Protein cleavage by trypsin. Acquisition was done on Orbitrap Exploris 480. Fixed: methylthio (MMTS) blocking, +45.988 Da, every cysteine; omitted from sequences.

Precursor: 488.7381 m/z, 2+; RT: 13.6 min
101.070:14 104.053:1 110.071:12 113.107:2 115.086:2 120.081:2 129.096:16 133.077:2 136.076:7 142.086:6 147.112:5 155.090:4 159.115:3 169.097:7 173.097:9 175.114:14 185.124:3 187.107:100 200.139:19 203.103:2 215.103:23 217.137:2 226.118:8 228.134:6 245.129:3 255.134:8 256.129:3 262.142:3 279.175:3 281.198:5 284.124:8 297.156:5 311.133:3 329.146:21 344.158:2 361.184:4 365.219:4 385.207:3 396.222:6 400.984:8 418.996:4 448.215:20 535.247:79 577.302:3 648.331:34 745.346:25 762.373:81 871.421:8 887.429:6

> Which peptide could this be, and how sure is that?
DVNLSSGER, secure

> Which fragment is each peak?
a2 at 187.11, int NL-CO at 200.14, b2 at 215.10, int NL at 228.13, b3-H2O at 311.13, b3 at 329.15, y3-NH3 at 344.16, y3 at 361.18, y4 at 448.22, y5 at 535.25, y6 at 648.33, y7-NH3 at 745.35, y7 at 762.37

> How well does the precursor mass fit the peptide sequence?
m/z (calc) = 488.7383; error = -0.5 ppm.

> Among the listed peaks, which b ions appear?
b2 and b3.

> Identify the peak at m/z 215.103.
At m/z 215.103 the ion is b2, which denotes the first 2 residues (DV), charge 1+.